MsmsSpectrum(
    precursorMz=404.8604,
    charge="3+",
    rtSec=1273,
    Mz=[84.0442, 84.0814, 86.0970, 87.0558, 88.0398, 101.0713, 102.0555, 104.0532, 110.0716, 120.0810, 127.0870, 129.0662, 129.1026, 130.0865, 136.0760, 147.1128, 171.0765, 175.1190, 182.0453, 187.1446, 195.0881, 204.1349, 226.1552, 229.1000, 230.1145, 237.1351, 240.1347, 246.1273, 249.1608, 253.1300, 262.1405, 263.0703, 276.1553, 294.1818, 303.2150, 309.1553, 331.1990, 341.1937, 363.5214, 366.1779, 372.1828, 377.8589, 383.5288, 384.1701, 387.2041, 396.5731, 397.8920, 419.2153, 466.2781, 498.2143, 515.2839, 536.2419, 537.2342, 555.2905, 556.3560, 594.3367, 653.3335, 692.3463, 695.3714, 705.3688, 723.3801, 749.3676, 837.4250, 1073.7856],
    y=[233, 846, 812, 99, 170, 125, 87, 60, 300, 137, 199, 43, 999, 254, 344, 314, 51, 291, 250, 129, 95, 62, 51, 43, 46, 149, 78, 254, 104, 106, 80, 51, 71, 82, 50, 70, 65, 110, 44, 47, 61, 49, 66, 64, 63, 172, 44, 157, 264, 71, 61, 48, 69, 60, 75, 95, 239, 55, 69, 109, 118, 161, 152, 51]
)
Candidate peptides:
1. DM[Oxidation]LNEQYKR | 99%
PTMs: oxidation on M2; Explained intensity: 42%; Backbone bonds with an ion: 7 of 8; From protein: Protein HflK (hflK, A0AAE6ITY0); Position in protein: 229-237; Measured neutral mass: 1211.559 Da; Residues whose order the peaks leave open: D1-M2
What each peak is: Imm-E-18 84.0442, Imm-K-17 84.0814, Imm-L/I 86.0970, Imm-N 87.0558, a1 88.0398, Imm-Q 101.0713, Imm-E 102.0555, Imm-M 104.0532, Imm-Y 136.0760, y1 175.1190, b2 263.0703, y2 303.2150, precursor-64^3+ 383.5288, y6^2+ 419.2153, y3 466.2781, y4 594.3367, y5-18 705.3688, y5 723.3801, y6 837.4250

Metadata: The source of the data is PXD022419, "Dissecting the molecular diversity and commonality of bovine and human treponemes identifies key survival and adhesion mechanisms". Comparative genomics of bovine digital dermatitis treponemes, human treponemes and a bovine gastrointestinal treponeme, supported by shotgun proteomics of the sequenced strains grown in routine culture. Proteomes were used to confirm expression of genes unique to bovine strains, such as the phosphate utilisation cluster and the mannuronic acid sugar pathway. Digest: trypsin. Data were collected on Q Exactive.